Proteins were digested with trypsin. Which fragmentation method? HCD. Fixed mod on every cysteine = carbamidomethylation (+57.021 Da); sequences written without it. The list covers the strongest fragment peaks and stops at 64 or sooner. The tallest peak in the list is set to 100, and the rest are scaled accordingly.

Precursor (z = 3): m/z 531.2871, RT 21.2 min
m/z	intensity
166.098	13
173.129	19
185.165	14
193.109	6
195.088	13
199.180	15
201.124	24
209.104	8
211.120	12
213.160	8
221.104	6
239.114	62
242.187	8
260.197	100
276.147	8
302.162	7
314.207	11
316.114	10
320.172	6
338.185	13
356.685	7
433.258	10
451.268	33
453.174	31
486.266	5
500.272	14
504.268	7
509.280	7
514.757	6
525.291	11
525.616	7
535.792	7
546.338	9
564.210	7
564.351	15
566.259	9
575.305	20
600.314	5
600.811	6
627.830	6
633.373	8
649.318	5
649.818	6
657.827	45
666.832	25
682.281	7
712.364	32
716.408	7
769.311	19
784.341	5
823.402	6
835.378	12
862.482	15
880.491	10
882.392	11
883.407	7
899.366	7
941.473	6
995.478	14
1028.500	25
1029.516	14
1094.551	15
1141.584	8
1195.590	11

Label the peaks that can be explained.
260.197 [y2] | 504.268 [y4] | 575.305 [y5] | 712.364 [y6] | 356.685 [y6^2+] | 941.473 [y8] | 1028.500 [y9] | 514.757 [y9^2+] | 1141.584 [y10] | 239.114 [b2] | 338.185 [b3] | 451.268 [b4] | 564.351 [b5] | 880.491 [b8] | 509.280 [b9^2+] | 666.832 [b12^2+] | 242.187 [y2-18] | 823.402 [y7-17] | 221.104 [b2-18] | 320.172 [b3-18] | 433.258 [b4-18] | 546.338 [b5-18] | 633.373 [b6-18] | 862.482 [b8-18] | 500.272 [b9-18^2+] | 535.792 [b10-18^2+] | 600.314 [b11-18^2+] | 600.811 [b11-17^2+] | 657.827 [b12-18^2+] | 211.120 [a2] | 525.616 [p-17^3+] | 173.129 [internal TV-28] | 185.165 [internal VL-28] | 201.124 [internal TV] | 209.104 [internal HA] | 213.160 [internal VL] | 314.207 [internal TVL] | 316.114 [internal AED] | 453.174 [internal HAED]

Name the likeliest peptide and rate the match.
HTVLISTQHAEDIK
ID confidence: 0.99

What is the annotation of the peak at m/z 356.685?
Assignment for m/z 356.685: y6^2+, i.e. the last 6 residues (HAEDIK), charge 2+.